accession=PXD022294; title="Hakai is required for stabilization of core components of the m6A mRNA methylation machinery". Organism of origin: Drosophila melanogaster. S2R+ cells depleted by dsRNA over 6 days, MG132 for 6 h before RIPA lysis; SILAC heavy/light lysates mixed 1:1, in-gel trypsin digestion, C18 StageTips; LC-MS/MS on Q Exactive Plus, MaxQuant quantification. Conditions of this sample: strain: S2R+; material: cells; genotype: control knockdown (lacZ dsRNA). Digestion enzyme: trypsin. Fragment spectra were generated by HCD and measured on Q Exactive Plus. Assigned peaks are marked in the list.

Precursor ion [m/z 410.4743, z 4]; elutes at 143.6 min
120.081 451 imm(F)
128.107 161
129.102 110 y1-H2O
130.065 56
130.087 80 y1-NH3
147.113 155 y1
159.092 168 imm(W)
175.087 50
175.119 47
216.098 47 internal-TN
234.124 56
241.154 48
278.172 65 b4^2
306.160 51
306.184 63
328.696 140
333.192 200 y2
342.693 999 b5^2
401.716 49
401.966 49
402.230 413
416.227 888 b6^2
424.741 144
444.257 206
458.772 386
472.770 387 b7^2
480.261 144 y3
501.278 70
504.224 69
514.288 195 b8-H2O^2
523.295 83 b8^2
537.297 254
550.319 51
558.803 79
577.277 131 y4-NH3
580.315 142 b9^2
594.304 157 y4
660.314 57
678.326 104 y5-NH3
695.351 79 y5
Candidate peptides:
#1 RIREEFITNFWK 99%
PTMs: none | Formula: C77H115N21O19 | Monoisotopic mass: 1637.8678 Da | Explained intensity: 65% | Bonds covered: 8 of 11 | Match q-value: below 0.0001 | Source protein: Nuclear pore complex protein Nup133 (Nup133, Q9VCW3) | Residues: 335-346 | Neutral mass: 1637.868 Da